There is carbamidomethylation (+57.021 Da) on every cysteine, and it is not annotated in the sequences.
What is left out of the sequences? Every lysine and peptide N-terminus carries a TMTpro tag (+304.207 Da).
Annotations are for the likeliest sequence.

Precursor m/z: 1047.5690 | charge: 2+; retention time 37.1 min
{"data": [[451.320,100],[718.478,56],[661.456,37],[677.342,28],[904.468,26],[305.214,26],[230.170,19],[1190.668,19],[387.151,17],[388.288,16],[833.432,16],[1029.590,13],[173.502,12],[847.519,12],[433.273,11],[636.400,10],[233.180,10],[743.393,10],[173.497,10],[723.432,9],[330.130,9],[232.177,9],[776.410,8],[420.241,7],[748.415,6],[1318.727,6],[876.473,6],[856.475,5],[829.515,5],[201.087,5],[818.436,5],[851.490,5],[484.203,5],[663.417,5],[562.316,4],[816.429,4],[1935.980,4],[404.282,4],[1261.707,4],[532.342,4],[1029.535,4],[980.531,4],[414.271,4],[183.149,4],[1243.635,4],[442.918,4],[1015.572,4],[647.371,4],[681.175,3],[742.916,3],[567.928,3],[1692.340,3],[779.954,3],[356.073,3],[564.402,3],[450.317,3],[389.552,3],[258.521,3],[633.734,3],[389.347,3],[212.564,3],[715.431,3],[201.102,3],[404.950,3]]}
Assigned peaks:
y_1: 451.320
b_3: 677.342
b_6: 904.468
intact tag: 305.214
y_8: 1190.668
b_5: 833.432
b_1: 433.273
y_3: 636.400
y_4: 723.432
b_4: 776.410
a_4: 748.415
y_10: 1318.727
a_6: 876.473
y_5: 851.490
b_2: 562.316
y_9: 1261.707
y_6: 980.531
Possible sequences:
* QEDVGAPLEQSGQK (confidence 99%)
Precursor error: -0.7 ppm
Share of listed intensity explained: 45%
Cleavages seen: 11 of 13
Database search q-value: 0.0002
Neutral mass: 2093.123 Da
Residues whose order the peaks leave open: P7-L8, G12-Q13

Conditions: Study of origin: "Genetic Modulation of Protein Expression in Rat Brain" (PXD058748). Sample species: Rattus norvegicus. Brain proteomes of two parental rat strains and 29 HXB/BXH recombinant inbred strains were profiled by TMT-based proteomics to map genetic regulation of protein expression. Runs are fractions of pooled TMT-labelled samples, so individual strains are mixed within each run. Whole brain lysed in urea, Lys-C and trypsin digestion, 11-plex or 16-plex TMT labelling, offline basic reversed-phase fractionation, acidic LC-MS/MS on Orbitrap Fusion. Sample conditions: material: whole brain. The proteins were cleaved with trypsin. Fragmentation by HCD; spectra measured on Orbitrap Fusion.